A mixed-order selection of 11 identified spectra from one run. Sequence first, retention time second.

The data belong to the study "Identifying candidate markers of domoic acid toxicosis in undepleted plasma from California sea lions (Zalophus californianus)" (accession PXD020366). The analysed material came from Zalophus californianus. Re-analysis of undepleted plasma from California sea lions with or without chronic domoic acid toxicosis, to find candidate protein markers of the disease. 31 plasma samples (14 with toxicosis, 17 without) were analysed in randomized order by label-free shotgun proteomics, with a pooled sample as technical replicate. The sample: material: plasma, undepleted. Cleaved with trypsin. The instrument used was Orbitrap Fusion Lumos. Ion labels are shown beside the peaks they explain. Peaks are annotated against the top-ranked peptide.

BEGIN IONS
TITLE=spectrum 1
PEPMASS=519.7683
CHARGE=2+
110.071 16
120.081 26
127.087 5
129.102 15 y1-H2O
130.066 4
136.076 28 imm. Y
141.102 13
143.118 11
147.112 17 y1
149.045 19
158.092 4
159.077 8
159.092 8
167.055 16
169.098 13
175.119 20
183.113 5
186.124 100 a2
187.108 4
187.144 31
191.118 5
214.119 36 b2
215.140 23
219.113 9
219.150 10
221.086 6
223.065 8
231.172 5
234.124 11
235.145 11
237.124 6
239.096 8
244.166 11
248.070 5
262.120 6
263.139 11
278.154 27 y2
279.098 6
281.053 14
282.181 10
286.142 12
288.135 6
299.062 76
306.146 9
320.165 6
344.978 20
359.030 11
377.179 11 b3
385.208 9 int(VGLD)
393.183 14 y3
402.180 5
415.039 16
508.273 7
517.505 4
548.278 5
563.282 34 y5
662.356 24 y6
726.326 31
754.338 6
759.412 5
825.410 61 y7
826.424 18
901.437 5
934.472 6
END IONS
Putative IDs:
* NVYVGLDMK - 99%
Elution time: 47.5 minutes

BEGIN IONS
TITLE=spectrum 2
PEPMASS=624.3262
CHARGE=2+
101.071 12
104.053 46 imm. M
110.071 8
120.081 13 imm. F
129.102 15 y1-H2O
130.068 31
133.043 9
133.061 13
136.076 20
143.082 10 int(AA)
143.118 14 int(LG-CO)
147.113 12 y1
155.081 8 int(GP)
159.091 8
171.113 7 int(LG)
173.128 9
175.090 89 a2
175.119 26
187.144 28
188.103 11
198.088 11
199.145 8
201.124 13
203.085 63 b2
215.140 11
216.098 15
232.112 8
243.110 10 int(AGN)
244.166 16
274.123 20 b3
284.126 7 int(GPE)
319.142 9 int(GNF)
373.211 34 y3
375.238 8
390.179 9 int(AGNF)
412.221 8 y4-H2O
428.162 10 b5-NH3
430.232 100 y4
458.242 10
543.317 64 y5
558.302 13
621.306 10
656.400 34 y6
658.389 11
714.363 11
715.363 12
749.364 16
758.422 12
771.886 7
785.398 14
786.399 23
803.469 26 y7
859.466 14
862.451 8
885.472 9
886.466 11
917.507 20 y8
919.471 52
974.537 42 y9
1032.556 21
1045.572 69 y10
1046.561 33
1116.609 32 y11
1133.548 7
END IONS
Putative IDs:
* MAAGNFILGPEK - 99%
Elution time: 52.9 minutes

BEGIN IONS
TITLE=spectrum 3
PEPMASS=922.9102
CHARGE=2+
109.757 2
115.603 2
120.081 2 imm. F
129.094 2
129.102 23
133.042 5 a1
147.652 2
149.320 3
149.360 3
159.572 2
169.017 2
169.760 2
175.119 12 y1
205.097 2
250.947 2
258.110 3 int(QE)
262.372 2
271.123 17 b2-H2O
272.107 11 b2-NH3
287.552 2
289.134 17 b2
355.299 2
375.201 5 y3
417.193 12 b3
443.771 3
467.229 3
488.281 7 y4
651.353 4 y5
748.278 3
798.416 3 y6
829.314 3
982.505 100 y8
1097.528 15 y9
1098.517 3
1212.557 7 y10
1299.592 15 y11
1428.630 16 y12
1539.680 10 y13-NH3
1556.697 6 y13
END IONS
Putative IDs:
* C(cam)KQESDDPSFYLAER - 99%
Elution time: 43.0 minutes

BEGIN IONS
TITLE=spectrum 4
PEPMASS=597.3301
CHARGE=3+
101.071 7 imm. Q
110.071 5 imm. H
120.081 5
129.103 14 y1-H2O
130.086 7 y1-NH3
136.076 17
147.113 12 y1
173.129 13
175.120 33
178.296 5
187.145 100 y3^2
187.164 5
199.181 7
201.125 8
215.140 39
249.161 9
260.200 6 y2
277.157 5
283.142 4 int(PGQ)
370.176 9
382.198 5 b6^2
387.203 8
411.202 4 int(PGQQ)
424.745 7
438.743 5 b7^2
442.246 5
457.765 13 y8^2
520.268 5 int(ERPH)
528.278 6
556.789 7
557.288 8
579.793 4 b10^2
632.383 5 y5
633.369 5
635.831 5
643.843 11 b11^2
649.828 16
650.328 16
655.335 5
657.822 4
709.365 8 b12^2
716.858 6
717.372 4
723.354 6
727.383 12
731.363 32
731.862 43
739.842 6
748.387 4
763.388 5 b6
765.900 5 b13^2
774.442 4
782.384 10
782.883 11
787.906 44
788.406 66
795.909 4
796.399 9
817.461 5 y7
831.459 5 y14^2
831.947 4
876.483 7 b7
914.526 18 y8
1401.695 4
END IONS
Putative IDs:
* KDERPHLPGQQMILK - 99%
Elution time: 38.7 minutes

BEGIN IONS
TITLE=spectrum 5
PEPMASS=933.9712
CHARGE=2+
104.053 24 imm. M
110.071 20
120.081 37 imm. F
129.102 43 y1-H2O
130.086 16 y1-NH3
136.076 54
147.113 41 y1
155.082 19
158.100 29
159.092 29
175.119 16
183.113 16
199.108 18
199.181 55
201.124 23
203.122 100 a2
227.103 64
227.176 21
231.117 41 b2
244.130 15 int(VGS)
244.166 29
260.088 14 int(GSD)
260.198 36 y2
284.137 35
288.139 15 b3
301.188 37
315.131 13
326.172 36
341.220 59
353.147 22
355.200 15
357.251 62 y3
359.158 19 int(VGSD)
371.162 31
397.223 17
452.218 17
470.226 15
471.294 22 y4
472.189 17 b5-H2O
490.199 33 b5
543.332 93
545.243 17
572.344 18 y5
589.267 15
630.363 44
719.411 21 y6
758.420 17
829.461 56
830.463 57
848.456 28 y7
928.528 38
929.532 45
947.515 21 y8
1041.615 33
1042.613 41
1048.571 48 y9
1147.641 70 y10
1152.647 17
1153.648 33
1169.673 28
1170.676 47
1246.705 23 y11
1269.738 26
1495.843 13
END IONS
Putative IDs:
* MVGSDMVVTVEFTNPLK - 99%
Another precursor seems to contribute: LLSGPEVQLVAQSPWLK (2+, m/z 933.03): b2 at 227.176, y4 at 543.332, y5 at 630.363, y6 at 758.420, y7 at 829.461, y8 at 928.528, y9 at 1041.615, y10 at 1169.673
Elution time: 70.3 minutes

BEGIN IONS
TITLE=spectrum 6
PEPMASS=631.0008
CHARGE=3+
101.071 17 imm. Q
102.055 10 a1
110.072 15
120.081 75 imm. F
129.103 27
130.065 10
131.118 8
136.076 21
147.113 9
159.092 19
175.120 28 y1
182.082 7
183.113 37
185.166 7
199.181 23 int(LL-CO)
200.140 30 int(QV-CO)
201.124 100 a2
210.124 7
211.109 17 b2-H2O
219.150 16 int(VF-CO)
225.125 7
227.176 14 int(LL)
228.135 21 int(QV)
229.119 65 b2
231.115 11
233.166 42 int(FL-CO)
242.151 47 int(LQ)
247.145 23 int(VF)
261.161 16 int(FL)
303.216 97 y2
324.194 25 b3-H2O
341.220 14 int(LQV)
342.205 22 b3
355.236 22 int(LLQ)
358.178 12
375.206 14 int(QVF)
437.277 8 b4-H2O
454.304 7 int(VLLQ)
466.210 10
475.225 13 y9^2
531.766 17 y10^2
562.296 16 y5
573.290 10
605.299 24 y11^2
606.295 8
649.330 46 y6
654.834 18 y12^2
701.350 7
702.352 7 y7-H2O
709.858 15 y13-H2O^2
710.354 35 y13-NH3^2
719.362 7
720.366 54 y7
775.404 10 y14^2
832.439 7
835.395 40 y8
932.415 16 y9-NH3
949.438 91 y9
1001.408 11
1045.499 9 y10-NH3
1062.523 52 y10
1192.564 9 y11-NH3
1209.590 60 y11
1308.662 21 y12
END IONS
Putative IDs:
* EVLLQVFLNDASSGDKR - 99%
Elution time: 68.8 minutes

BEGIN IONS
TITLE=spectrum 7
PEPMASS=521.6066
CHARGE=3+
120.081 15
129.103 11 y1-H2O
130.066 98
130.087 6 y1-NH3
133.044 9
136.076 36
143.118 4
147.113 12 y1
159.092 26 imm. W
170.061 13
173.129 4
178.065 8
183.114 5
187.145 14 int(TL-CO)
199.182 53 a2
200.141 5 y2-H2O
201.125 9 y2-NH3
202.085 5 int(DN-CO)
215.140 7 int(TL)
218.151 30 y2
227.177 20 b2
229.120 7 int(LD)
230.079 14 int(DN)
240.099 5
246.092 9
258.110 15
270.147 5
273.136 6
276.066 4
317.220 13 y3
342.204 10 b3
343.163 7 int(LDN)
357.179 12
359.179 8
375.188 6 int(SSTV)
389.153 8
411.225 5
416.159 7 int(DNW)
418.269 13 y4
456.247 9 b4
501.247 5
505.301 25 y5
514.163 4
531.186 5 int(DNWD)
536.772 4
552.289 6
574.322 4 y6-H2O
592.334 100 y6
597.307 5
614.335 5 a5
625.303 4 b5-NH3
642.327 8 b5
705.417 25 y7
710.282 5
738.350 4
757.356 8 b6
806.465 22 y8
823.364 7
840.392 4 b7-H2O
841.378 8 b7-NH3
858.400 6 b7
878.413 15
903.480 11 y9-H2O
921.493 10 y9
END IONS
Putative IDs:
* LLDNWDTLSSTVAK - 99%
Elution time: 63.1 minutes

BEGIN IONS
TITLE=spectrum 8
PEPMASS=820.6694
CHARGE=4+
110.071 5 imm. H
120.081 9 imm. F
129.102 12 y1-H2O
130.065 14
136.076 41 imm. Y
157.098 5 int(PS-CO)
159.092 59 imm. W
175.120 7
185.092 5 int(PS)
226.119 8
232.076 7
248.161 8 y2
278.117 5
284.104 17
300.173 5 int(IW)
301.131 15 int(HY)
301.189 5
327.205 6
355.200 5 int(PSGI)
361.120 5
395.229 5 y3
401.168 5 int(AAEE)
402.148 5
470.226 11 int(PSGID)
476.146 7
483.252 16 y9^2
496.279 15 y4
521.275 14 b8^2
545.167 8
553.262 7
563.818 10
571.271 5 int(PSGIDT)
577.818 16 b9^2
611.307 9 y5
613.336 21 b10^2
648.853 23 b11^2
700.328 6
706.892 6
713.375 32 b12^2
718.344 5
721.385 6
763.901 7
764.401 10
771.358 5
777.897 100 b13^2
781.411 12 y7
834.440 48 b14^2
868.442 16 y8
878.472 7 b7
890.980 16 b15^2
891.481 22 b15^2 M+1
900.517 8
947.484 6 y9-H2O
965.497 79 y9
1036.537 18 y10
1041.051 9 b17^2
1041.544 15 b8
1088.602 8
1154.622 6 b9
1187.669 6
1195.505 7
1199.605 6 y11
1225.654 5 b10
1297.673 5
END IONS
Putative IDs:
* GKHVRHYYIAAEEIIWNYAPSGIDTFTK - 99%
Elution time: 65.3 minutes

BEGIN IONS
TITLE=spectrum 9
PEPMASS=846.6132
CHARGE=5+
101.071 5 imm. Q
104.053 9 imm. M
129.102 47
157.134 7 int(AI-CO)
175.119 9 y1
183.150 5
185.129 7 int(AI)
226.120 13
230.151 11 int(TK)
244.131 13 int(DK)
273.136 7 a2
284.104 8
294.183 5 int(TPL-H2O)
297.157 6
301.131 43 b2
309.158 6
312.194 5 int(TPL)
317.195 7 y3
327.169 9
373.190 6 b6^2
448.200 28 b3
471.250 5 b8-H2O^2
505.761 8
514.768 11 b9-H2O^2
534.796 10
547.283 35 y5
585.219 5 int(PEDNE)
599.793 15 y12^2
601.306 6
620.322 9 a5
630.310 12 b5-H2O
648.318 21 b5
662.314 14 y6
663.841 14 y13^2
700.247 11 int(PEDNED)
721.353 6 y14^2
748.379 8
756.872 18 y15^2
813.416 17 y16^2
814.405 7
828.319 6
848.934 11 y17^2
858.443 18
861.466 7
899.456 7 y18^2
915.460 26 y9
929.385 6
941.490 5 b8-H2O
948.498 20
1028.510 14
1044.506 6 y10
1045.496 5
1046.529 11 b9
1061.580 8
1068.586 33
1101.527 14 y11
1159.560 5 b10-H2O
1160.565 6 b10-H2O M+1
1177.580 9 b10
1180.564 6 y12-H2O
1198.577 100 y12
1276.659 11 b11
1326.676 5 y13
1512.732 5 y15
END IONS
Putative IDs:
* YHFVTPLTSMVVTKPEDNEDQTAIADKPGEGPVDTEAAR - 99%
Elution time: 57.5 minutes

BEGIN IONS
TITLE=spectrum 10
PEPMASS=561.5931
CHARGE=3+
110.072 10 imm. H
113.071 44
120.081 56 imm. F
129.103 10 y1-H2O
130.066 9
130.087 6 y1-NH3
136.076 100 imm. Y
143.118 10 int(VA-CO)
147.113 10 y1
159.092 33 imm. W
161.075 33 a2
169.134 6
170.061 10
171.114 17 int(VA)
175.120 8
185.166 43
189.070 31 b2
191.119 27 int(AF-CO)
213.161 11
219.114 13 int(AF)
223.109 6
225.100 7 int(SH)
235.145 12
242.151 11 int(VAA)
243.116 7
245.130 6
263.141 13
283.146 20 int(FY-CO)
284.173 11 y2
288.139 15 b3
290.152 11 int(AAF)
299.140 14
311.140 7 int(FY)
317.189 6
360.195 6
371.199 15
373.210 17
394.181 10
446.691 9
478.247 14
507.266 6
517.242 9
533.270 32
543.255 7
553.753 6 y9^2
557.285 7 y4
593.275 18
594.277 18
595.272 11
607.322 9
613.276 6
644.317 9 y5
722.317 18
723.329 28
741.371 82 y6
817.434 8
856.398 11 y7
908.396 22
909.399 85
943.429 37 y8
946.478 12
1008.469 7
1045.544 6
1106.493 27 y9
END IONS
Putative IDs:
* GMVAAFYSDPSWSHK - 99%
Elution time: 52.6 minutes

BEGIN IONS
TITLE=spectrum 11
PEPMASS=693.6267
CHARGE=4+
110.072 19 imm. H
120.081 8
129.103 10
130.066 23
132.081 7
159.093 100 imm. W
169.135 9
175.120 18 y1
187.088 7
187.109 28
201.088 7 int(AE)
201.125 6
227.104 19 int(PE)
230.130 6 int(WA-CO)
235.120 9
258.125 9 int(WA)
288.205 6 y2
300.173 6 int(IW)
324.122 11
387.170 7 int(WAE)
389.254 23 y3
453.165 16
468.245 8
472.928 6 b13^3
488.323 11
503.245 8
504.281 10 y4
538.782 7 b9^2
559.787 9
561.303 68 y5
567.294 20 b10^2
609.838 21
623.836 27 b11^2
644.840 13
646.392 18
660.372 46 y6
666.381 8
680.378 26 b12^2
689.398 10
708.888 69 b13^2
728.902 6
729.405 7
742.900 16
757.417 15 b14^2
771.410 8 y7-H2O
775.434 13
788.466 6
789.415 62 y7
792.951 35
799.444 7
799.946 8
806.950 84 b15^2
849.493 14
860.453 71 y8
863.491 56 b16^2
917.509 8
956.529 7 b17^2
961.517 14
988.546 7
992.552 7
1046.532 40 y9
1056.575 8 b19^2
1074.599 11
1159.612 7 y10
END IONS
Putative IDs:
* KRGPEEEHLGLLGPVIWAEVGDTIR - 99%
Elution time: 68.2 minutes